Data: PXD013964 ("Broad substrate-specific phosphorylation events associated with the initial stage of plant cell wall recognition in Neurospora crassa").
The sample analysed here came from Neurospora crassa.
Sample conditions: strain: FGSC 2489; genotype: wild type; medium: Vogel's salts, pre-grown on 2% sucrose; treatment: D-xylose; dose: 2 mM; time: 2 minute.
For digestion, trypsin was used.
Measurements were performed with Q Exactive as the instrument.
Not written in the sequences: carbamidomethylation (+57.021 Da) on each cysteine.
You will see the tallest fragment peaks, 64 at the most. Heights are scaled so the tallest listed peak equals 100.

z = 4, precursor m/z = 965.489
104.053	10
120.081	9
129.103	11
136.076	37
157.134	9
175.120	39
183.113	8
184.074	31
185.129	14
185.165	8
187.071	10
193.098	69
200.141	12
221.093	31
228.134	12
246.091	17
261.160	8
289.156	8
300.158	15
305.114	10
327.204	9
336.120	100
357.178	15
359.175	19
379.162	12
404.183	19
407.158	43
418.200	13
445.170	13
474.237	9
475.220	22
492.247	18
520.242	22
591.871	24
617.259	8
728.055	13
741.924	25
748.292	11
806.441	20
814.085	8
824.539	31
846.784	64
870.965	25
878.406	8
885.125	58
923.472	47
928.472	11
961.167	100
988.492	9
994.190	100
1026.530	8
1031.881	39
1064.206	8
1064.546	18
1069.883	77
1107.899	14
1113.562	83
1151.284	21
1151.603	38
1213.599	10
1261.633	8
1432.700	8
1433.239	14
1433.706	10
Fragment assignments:
175.120: y1
824.539: y8
591.871: y11²⁺
741.924: y14²⁺
806.441: y15²⁺
870.965: y16²⁺
928.472: y17²⁺
728.055: y20³⁺
846.784: y23³⁺
885.125: y24³⁺
923.472: y25³⁺
961.167: y26³⁺
994.190: y27³⁺
1031.881: y28³⁺
1069.883: y29³⁺
1113.562: y30³⁺
1151.284: y31³⁺
221.093: b2
336.120: b3
407.158: b4
520.242: b5
878.406: b8
1432.700: y26-NH3²⁺
748.292: b7-NH3
193.098: a2
379.162: a4
492.247: a5
157.134: internal AL-CO
185.129: internal AL
187.071: internal DA
200.141: internal NL-CO
228.134: internal NL
246.091: internal MN
300.158: internal DAL
327.204: internal NLV
357.178: internal VQE
359.175: internal LMN
104.053: imm(M)
136.076: imm(Y)
Best candidate: GYDALMNLVLDDVQEAVRDEEGNETTRPLGLVVAR picked at isotope +1
Assignment confidence: 30%
Other candidates: GYDALMNLVLDDVQ[+0.9840]EAVRDEEGNETTRPLGLVVAR - 5%; another sequence or form - 65%